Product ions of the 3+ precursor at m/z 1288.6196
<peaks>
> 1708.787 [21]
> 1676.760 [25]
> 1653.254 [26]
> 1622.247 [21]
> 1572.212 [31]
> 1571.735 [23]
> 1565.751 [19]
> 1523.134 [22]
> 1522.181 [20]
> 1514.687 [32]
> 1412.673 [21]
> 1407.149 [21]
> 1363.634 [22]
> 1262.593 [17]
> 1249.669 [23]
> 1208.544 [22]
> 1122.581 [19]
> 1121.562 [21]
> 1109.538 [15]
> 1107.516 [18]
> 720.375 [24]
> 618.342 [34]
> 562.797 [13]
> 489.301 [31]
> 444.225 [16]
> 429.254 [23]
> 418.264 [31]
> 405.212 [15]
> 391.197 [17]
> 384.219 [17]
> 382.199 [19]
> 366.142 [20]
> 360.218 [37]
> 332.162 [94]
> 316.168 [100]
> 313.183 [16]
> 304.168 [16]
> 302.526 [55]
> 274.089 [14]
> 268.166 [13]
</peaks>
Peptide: MAILQYVTESM(ox)AYMLSAN(deam)MDQGFKDFQIEAAISK selected as M+2 (65%); or MAILQYVTESM(ox)AYMLSANMDQ(deam)GFKDFQIEAAISK selected as M+2 (15%)
Protein match: Very long-chain specific acyl-CoA dehydrogenase, mitochondrial (Acadvl, P45953)
Species: Rattus norvegicus
Assignments (first sequence): 316.17 = b3 | 332.16 = MLS internal | 391.20 = QYV internal | 405.21 = LQY internal | 418.26 = y4 | 429.25 = b4 | 489.30 = y5 | 618.34 = y6 | 720.38 = b6 | 1121.56 = y10 | 1249.67 = y11 | 1363.63 = y24^2+ | 1407.15 = y25^2+ | 1522.18 = y27^2+ | 1571.74 = y28^2+ | 1653.25 = y29^2+ | 1708.79 = y30-NH3^2+

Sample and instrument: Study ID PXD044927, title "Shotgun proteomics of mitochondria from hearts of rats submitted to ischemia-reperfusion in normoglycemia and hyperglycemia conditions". The sample originates from Rattus norvegicus. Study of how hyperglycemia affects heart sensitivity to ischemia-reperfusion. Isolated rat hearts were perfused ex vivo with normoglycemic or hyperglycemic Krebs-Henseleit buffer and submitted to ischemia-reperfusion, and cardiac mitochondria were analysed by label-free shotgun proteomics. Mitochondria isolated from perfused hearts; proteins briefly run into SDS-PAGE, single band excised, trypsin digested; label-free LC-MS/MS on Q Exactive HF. Sample conditions: material: cardiac mitochondria; treatment: ex vivo ischemia-reperfusion; medium: hyperglycemic Krebs-Henseleit buffer. The proteins had been digested by trypsin. Instrument of acquisition: Q Exactive HF.